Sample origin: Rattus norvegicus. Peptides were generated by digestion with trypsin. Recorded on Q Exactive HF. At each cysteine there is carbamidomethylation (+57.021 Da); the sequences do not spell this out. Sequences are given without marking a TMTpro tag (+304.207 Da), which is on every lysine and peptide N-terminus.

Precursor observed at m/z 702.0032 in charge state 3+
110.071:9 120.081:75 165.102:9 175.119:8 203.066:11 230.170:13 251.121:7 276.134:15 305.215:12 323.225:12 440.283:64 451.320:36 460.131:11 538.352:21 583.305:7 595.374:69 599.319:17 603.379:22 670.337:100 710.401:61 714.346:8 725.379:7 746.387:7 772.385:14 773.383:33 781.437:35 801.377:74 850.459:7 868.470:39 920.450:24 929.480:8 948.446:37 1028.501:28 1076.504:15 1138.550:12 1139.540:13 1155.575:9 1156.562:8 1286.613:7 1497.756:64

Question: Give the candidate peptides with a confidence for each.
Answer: SDYMFQCSADGSK
How sure: 0.99
Alternative assignments: -

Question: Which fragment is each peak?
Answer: [(120.081, "F immonium"), (276.134, "int FQ"), (305.215, "tag ion"), (451.320, "y1"), (538.352, "y2"), (595.374, "y3"), (670.337, "b3"), (710.401, "y4"), (773.383, "a4"), (781.437, "y5"), (801.377, "b4"), (850.459, "y6-H2O"), (868.470, "y6"), (920.450, "a5"), (948.446, "b5"), (1028.501, "y7"), (1076.504, "b6"), (1138.550, "y8-H2O"), (1139.540, "y8-NH3"), (1156.562, "y8"), (1286.613, "y9-NH3")]

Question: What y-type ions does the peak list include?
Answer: y1, y2, y3, y4, y5, y6, y7 and y8.